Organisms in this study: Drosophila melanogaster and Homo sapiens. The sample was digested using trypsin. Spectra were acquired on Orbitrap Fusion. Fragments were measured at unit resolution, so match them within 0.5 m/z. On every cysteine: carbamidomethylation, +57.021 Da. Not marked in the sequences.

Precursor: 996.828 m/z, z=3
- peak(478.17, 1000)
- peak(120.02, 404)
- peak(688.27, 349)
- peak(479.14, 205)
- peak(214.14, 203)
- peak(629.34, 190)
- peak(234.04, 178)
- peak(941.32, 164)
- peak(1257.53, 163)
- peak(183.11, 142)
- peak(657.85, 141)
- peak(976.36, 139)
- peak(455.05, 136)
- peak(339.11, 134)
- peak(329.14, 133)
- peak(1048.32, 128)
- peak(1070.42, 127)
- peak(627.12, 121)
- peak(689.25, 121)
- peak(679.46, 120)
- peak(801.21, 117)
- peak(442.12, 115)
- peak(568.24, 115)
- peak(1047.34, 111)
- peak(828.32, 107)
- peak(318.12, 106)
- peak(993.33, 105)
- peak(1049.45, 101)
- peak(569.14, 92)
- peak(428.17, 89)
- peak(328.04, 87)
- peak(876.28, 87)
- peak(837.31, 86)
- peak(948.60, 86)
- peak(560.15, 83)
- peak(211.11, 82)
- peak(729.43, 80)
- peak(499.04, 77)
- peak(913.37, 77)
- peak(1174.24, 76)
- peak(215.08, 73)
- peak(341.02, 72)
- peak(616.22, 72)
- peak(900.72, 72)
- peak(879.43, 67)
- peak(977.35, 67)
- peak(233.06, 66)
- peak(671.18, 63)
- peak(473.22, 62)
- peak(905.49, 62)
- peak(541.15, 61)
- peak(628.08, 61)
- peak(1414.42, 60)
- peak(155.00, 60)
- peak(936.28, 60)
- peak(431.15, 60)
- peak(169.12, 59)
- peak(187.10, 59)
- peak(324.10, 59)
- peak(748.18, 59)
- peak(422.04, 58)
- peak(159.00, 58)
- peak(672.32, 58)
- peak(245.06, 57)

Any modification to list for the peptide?
No modification to report.

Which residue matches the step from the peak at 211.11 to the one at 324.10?
The two peaks differ by 112.99; this matches leucine or isoleucine (L/I), residue mass 113.08.

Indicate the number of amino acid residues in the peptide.
27 amino acid residues.

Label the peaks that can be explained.
* 234.04 = y2 +SK
* 478.17 = y4 +PF
* 688.27 = y6 +PI
* 976.36 = y8 +CQ
* 1047.34 = y9 +A
* 1257.53 = y11 +PL
* 629.34 = y11++
* 657.85 = y12++ +G
* 211.11 = b2 +LP
* 324.10 = b3 +I
* 568.24 = b5 +ED
* 828.32 = b7 +PY
* 941.32 = b8 +L
* 1070.42 = b9 +E
* 1414.42 = b13
* 671.18 = y6-NH3
* 183.11 = a2
* 913.37 = a8
* 120.02 = F immonium
* 479.14 = y4 isotope
* 689.25 = y6 isotope
* 977.35 = y8 isotope

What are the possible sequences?
1. LPIEDPYLEDDGGFLGPLACQPIPFSK - 0.99